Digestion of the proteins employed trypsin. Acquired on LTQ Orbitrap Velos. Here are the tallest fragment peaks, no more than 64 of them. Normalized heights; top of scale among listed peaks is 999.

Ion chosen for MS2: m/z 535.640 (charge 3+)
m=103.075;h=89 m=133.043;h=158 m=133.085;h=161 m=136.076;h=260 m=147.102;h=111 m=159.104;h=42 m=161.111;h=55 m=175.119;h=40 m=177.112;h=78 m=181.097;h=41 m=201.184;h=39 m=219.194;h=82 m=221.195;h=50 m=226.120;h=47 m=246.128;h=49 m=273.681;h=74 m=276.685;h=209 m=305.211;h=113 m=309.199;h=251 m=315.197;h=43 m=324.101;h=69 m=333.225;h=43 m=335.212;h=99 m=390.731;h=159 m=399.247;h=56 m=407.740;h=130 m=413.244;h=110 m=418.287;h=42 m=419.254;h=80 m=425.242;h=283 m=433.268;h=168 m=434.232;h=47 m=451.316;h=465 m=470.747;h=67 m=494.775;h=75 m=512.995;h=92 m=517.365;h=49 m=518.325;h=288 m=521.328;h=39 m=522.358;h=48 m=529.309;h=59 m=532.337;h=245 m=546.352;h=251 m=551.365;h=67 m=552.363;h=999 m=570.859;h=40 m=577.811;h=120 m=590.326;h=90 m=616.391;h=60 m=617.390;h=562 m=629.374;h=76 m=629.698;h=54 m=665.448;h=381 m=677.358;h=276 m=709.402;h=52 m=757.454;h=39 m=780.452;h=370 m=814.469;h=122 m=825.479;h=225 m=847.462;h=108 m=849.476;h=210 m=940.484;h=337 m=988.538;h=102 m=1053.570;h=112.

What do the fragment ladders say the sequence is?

Neutral precursor mass: 1603.898 Da, from m/z 535.640 at charge 3+.

y series, read from the C-terminus, beginning at water plus a proton (19.018):
y1 451.316: +432.298 = K(+304.21)
y2 552.363: +101.047 = T
y3 665.448: +113.085 = L/I
y4 825.479: +160.031 = C(+57.02)
y5 988.538: +163.059 = Y
Gap between the last y ion and the whole peptide (MH+): 616.37 = an unresolved gap

Reading from the N-terminal end, the b series starts at a proton (1.007):
b1 433.268: +432.261 = Q with the terminal +304.21
b2 546.352: +113.084 = L/I
b3 617.390: +71.038 = A
b4 780.452: +163.062 = Y
b5 940.484: +160.032 = C(+57.02)
b6 1053.570: +113.086 = L/I
How far from the last b ion to MH+ minus water? 533.32 = an unresolved gap

[iTRAQ8plex]-QIAYC[Carbamidomethyl]ITK[iTRAQ8plex] matches; calculated mass 1603.922 Da. The steps do not tell L from I, so the letters chosen there are not shown by the ladders.

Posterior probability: 0.90
Ions assigned: C(cam) immonium = 133.043, Y immonium = 136.076, y2(2+) = 276.685, tag ion = 305.211, int. YC[Carbamidomethyl] = 324.101, y3(2+) = 333.225, y4(2+) = 413.244, b1 = 433.268, y1 = 451.316, y5(2+) = 494.775, b2 = 546.352, y2 = 552.363, b3 = 617.390, y3 = 665.448, b4 = 780.452, y4 = 825.479, b5 = 940.484, y5 = 988.538, b6 = 1053.570